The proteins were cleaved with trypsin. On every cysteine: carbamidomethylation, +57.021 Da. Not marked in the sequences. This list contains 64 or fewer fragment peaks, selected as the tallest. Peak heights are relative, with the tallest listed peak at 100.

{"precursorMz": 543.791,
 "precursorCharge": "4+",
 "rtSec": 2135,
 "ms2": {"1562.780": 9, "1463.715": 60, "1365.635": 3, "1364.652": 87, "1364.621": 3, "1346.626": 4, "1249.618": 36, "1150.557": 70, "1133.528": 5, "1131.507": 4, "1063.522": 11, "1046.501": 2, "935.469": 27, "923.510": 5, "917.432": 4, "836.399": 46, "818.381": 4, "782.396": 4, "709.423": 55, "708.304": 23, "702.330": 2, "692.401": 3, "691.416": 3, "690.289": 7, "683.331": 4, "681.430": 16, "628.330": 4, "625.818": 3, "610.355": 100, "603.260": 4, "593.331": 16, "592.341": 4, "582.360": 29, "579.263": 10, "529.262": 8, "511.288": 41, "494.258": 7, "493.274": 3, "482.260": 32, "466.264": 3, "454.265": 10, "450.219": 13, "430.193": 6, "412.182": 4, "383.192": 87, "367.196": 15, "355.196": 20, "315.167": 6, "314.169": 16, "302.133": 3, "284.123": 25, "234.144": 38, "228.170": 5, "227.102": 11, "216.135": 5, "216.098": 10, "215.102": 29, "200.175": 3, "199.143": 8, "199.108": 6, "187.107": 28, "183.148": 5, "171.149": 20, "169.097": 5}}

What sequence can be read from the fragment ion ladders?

At charge 4+, a precursor m/z of 543.791 gives a neutral mass of 2171.135 Da.

y series, read from the C-terminus, starting from water plus a proton (19.018):
y2 234.144: +215.126 = possibly K + S (order not shown)
y4 450.219: +216.075 = possibly D + T, or E + S (order not shown)
y5 579.263: +129.044 = E
y6 708.304: +129.041 = E
y7 836.399: +128.095 = K
y8 935.469: +99.070 = V
y9 1063.522: +128.053 = Q
y10 1150.557: +87.035 = S
y11 1249.618: +99.061 = V
y12 1364.652: +115.034 = D
y13 1463.715: +99.063 = V
y14 1562.780: +99.065 = V
Beyond the last y ion, up to the whole peptide (MH+): 609.36 = residues left unassigned

For the b series, read from the N-terminus and start from a proton (1.007):
b2 228.170: +227.163 = possibly K + V (order not shown)
b4 454.265: +226.095 = possibly E + P (order not shown)
b5 511.288: +57.023 = G
b6 610.355: +99.067 = V
b7 709.423: +99.068 = V
b9 923.510: +214.087 = possibly D + V (order not shown)

These singly charged ions give only part of the sequence: [gap 227.163][gap 226.095]GVVVDVSQVKEE[gap 216.075][gap 215.126].

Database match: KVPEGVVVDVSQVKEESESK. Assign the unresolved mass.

- KV: calculated 227.163, observed 227.163
- PE: calculated 226.095, observed 226.095
- SE: calculated 216.075, observed 216.075
- SK: calculated 215.127, observed 215.126
Peptide mass: 2171.132 Da (calculated).

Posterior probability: 0.99
Peak identities: int VS-H2O at 169.097, int VV-CO at 171.149, int VS at 187.107, int PE-CO at 199.108, int VV at 199.143, a2 at 200.175, int VD at 215.102, int SQ at 216.098, y2-H2O at 216.135, int PE at 227.102, b2 at 228.170, y2 at 234.144, int PEG at 284.123, int DVS at 302.133, int VVD at 314.169, int VSQ at 315.167, int VPEG at 383.192, int DVSQ at 430.193, y4 at 450.219, b4 at 454.265, int PEGVV at 482.260, b5-H2O at 493.274, b5-NH3 at 494.258, b5 at 511.288, y5 at 579.263, a6 at 582.360, b6-H2O at 592.341, b6-NH3 at 593.331, b6 at 610.355, a7 at 681.430, y6-H2O at 690.289, b7-H2O at 691.416, b7-NH3 at 692.401, y6 at 708.304, b7 at 709.423, y7-H2O at 818.381, y7 at 836.399, b9 at 923.510, y8 at 935.469, y9-NH3 at 1046.501, y9 at 1063.522, y10-NH3 at 1133.528, y10 at 1150.557, y11 at 1249.618, y12-H2O at 1346.626, y12 at 1364.652, y13 at 1463.715, y14 at 1562.780